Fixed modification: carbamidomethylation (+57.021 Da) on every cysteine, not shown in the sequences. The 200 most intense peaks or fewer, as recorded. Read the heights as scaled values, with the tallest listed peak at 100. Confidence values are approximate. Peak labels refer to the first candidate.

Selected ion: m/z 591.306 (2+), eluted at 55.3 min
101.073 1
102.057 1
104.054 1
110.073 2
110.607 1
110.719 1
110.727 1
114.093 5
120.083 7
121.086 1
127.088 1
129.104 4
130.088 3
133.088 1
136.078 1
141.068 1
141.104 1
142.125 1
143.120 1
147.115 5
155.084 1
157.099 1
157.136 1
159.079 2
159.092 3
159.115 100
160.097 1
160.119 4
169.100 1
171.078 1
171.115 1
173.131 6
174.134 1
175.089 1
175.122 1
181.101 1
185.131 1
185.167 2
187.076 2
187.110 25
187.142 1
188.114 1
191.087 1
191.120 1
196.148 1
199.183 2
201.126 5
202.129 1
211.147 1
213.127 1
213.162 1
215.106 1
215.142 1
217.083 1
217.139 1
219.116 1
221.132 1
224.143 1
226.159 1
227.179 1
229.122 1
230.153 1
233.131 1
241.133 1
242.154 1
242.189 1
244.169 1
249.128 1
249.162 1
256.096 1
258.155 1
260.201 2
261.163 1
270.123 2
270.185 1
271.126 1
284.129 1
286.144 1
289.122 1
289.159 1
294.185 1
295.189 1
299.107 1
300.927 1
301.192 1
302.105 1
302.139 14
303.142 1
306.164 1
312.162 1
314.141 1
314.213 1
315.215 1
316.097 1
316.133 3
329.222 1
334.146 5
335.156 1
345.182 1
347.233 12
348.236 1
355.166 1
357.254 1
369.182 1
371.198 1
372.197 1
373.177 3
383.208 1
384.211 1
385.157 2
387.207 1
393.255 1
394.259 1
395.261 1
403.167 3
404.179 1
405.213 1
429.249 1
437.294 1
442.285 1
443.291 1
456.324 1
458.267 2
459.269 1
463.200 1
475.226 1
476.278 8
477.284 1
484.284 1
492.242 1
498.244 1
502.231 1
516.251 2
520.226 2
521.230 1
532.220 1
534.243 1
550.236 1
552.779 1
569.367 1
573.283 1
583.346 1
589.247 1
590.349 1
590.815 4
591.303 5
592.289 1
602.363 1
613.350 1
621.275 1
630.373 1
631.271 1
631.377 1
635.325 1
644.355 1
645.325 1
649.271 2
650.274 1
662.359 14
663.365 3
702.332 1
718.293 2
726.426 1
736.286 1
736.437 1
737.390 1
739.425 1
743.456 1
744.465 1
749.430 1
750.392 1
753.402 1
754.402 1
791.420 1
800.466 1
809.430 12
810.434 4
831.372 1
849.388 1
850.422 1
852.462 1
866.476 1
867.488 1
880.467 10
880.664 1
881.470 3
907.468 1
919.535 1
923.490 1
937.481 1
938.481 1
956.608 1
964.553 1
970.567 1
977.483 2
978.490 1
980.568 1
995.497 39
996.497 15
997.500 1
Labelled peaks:
147.12	y1+ +K
260.20	y2+ +L
347.23	y3+ +S
476.28	y4+ +E
662.36	y5+ +W
809.43	y6+ +F
880.47	y7+ +A
995.50	y8+ +D
187.11	b2+ +SV
302.14	b3+ +D
373.18	b4+ +A
129.10	y1-H2O+
130.09	y1-NH3+
242.19	y2-H2O+
329.22	y3-H2O+
458.27	y4-H2O+
644.36	y5-H2O+
791.42	y6-H2O+
977.48	y8-H2O+
169.10	b2-H2O+
284.13	b3-H2O+
355.17	b4-H2O+
502.23	b5-H2O+
159.12	a2+
345.18	a4+
591.30	precursor++
159.08	internal DA-CO
173.13	internal SL-CO
187.08	internal DA
191.12	internal AF-CO
201.13	internal SL
215.11	internal VD
217.08	internal ES
219.12	internal AF
286.14	internal VDA
316.13	internal WE
334.15	internal DAF
385.16	internal WES-H2O
403.17	internal WES
463.20	internal FWE
516.25	internal WESL
520.23	internal DAFW
534.24	internal AFWE
550.24	internal FWES
102.06	imm(E)
120.08	imm(F)
159.09	imm(W)
121.09	imm(F) isotope
160.10	imm(W) isotope
160.12	a2+ isotope
174.13	internal SL-CO isotope
188.11	b2+ isotope
202.13	internal SL isotope
303.14	b3+ isotope
348.24	y3+ isotope
459.27	y4-H2O+ isotope
477.28	y4+ isotope
521.23	internal DAFW isotope
663.37	y5+ isotope
810.43	y6+ isotope
881.47	y7+ isotope
978.49	y8-H2O+ isotope
996.50	y8+ isotope
997.50	y8+ 2nd isotope
Peptide: SVDAFWESLK (confidence 0.99)
Mods: none
Formula: C55H80N12O17
Monoisotopic mass: 1180.5764 Da
Explained intensity: 78%
Bond coverage: 8 of 9
Source protein: 3-oxoacyl-[acyl-carrier-protein] synthase 2 (fabF, A0A2R7ZZI3)
Location: 18-27
Species: Carnobacterium divergens
Precursor neutral mass: 1180.597 Da
Order taken from the database: S1-V2

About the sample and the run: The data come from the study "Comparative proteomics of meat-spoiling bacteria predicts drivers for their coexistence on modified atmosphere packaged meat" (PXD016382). Conditions of this sample: material: bacterial cells; medium: meat simulation medium; time: exponential growth phase. Digest: trypsin. Spectra were recorded on Q Exactive HF-X using HCD fragmentation.